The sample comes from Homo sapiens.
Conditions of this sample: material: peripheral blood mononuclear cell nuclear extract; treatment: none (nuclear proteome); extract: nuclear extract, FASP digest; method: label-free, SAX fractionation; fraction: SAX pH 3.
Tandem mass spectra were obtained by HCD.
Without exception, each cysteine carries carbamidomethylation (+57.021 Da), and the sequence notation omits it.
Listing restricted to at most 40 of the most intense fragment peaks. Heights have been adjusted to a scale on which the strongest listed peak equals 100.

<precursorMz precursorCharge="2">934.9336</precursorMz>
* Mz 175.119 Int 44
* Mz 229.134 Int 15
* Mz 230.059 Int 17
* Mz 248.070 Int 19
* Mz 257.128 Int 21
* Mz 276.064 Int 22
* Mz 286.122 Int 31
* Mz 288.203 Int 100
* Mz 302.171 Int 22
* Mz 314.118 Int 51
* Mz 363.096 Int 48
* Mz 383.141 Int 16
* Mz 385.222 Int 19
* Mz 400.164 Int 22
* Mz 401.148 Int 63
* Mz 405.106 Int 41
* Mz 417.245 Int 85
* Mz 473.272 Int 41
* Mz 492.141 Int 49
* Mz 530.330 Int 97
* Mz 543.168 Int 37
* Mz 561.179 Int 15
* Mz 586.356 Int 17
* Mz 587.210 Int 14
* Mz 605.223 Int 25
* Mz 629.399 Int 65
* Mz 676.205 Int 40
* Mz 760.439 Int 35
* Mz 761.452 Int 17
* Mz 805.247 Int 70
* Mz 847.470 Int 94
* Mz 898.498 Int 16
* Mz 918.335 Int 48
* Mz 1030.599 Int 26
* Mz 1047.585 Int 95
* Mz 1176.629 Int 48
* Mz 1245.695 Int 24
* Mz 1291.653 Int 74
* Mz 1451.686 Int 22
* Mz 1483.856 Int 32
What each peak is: {"y1": 175.119, "internal SC-H2O": 230.059, "internal SC": 248.070, "internal CD": 276.064, "y2": 288.203, "internal SCD": 363.096, "b4-H2O": 400.164, "internal CDE": 405.106, "y3": 417.245, "internal SCDE": 492.141, "y4": 530.330, "y5": 629.399, "y6": 760.439, "y7": 847.470, "y9": 1047.585, "y10": 1176.629, "y11": 1291.653, "y12": 1451.686}
Peptide call: CGISCDELSSMVLELR
Posterior probability: 0.99
PTMs: only the fixed ones
Calculated mass: 1867.8478 Da
Error: +2.6 ppm
Share of listed intensity explained: 60%
Residues the ladder does not order: C1-S4, L8-S9